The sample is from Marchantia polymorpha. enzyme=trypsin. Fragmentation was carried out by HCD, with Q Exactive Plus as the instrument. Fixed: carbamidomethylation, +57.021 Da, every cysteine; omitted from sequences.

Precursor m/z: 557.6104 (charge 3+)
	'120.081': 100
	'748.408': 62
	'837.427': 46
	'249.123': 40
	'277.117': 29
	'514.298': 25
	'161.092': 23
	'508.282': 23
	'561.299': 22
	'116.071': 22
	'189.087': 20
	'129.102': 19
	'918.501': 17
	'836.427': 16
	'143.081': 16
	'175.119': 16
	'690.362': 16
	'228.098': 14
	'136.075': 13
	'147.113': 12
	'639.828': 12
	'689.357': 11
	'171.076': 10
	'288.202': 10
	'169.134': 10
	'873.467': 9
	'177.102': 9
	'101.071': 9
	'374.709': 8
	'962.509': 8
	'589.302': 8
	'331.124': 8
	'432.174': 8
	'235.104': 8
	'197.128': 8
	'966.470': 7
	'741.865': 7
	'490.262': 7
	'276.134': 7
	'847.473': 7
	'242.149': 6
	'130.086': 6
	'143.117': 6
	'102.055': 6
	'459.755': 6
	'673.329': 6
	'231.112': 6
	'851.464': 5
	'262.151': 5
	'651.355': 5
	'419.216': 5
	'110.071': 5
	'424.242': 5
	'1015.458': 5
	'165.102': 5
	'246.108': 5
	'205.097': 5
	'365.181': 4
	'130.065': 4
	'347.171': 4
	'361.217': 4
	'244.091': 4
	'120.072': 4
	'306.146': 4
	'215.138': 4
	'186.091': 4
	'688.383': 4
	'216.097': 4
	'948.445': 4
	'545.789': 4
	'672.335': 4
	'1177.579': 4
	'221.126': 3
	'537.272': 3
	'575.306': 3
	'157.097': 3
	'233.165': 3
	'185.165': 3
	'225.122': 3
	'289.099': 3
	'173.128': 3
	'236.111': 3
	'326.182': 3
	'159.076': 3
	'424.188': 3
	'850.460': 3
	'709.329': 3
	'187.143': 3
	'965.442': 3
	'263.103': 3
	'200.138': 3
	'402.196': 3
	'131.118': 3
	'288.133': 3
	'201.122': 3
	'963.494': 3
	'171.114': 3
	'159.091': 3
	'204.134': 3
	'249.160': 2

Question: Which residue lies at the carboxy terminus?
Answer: R (arginine).

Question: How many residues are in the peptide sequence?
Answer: The peptide has 15 residues.

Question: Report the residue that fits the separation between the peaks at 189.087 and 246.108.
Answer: That is a gap of 57.021, so it matches glycine (G) (residue mass 57.021).

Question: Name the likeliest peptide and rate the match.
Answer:
#1 STGFTSQDVPHPELR: almost certain

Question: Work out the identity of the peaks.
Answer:
imm Q: 101.071
imm E: 102.055
imm H: 110.071
imm F: 120.081
a2: 161.092
b2-H2O: 171.076
y1: 175.119
b2: 189.087
b3-H2O: 228.098
b3: 246.108
int. TGF-H2O: 288.133
y2: 288.202
int. TGF: 306.146
y5++: 326.182
int. SQD: 331.124
y6++: 374.709
y7++: 424.242
int. TSQD: 432.174
y4: 514.298
y9-NH3++: 537.272
y9++: 545.789
y10++: 589.302
y11++: 639.828
y5: 651.355
y13++: 741.865
y6: 748.408
y7: 847.473
y8: 962.509
y10: 1177.579
Probably co-isolated: FEFQAEVSR/2 at m/z 556.77, with y2 262.151, b2 277.117, y3 361.217, b3 424.188, y4 490.262, y5 561.299, y6 689.357, y7 836.427